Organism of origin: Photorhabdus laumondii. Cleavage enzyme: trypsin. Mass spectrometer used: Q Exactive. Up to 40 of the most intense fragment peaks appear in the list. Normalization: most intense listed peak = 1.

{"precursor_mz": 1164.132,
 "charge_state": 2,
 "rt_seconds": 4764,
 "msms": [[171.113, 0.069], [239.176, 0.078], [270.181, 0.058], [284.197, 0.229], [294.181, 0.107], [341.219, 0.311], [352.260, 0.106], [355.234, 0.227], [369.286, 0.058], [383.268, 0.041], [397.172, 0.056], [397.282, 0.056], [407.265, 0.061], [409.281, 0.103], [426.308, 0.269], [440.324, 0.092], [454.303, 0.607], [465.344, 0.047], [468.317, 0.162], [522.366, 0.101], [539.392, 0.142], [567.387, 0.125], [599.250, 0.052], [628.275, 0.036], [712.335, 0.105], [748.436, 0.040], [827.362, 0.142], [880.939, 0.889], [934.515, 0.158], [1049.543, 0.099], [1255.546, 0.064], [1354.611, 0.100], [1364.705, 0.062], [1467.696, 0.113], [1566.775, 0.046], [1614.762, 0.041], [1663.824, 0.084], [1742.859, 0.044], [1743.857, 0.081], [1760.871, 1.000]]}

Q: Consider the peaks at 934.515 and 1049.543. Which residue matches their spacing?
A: The two peaks differ by 115.028; this matches aspartate (D), residue mass 115.027.

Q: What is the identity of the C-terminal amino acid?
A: K (lysine).

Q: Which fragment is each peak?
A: 294.18: y2 +FK | 407.27: y3 +I | 748.44: y6 +NQV | 934.52: y7 +W | 1049.54: y8 +D | 1364.71: y11 +MAI | 1566.78: y13 +SD | 1663.82: y14 +P | 1760.87: y15 +P | 880.94: y15^2 | 171.11: b2 +VA | 284.20: b3 +L | 397.28: b4 +L | 454.30: b5 +G | 567.39: b6 +I | 1742.86: y15-H2O | 1743.86: y15-NH3 | 369.29: a4 | 426.31: a5 | 539.39: a6 | 341.22: internal QVI | 355.23: internal ALLG | 397.17: internal PPSD | 599.25: internal PPSDMA

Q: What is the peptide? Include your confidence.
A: VALLGIPPSDMAIDWNQVIFK (confidence 99%)

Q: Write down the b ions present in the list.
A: b2, b3, b4, b5 and b6.